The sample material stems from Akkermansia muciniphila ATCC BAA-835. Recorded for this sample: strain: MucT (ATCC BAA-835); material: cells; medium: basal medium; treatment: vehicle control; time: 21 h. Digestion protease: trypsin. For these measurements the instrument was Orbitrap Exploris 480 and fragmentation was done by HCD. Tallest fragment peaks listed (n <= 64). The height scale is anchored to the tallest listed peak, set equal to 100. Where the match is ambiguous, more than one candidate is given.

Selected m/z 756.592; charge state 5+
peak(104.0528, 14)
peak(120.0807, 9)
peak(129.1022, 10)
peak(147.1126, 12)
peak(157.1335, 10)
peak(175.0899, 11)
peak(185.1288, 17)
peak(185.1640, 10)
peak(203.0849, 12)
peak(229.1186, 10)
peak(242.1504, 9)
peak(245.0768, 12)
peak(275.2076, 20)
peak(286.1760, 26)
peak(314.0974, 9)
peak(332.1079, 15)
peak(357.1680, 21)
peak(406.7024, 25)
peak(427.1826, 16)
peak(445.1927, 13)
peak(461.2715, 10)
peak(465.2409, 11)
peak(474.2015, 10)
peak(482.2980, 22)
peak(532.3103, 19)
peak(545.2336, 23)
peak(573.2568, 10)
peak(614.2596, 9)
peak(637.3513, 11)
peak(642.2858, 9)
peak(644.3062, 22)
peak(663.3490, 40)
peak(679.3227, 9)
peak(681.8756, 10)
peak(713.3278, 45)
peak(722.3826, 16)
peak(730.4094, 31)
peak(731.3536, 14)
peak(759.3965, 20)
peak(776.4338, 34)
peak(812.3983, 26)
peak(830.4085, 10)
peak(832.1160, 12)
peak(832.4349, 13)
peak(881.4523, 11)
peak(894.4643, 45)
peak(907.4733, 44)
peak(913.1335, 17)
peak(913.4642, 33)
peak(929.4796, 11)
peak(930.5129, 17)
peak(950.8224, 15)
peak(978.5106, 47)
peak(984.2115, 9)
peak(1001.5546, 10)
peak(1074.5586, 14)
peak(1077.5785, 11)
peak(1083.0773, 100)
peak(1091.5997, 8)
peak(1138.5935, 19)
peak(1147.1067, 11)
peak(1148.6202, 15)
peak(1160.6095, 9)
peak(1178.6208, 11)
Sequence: MAEAAAVSVVLDESLQPFMEKIDGVFASLPDKDKK
Reliability: probable, 90%
Calculated monoisotopic mass: 3777.9209 Da; Taxon: Akkermansia muciniphila; Neutral mass: 3777.924 Da
Fragment ions:
* 147.1126 = y1
* 275.2076 = y2
* 730.4094 = y6
* 930.5129 = y8
* 1001.5546 = y9
* 1148.6202 = y10
* 1083.0773 = y19^2+
* 722.3826 = y19^3+
* 1147.1067 = y20^2+
* 913.1335 = y24^3+
* 950.8224 = y25^3+
* 203.0849 = b2
* 474.2015 = b5
* 545.2336 = b6
* 644.3062 = b7
* 731.3536 = b8
* 830.4085 = b9
* 929.4796 = b10
* 129.1022 = y1-18
* 1074.5586 = y19-17^2+
* 1138.5935 = y20-17^2+
* 713.3278 = b8-18
* 812.3983 = b9-18
* 175.0899 = a2
* 229.1186 = int. LD
* 242.1504 = int. LQ
* 245.0768 = int. DE
* 314.0974 = int. DES-18
* 332.1079 = int. DES
* 445.1927 = int. LDES
* 104.0528 = imm M
* 120.0807 = imm F
* 913.4642 = y24^3+ isotope
Another precursor seems to contribute: AITPVPGGVGPMTIAMLMANTVK [z=3] - b2 185.1288, b3 286.1760, y4 461.2715, b5 482.2980, y5 532.3103, y6 663.3490, y7 776.4338, y8 907.4733, y9 978.5106, b12 1077.5785, y10 1091.5997, b13 1178.6208